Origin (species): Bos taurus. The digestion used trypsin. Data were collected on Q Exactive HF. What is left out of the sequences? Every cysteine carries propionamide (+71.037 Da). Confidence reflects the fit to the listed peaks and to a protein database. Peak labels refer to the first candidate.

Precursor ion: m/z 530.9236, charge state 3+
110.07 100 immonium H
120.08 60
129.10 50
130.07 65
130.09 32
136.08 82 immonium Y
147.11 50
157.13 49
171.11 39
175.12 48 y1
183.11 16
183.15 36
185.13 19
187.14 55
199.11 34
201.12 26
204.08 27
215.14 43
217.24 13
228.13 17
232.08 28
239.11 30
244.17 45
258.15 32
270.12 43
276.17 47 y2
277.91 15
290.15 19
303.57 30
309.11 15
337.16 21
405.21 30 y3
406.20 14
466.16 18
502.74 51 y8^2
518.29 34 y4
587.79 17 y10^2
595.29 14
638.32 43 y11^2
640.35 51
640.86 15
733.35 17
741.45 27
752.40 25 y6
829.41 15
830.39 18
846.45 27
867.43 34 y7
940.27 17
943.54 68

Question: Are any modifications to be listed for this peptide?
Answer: No, none.

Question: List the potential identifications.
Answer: EWTGLHDAYLETR
ID confidence: almost certain, 99%

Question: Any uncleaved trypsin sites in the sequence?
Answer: Zero.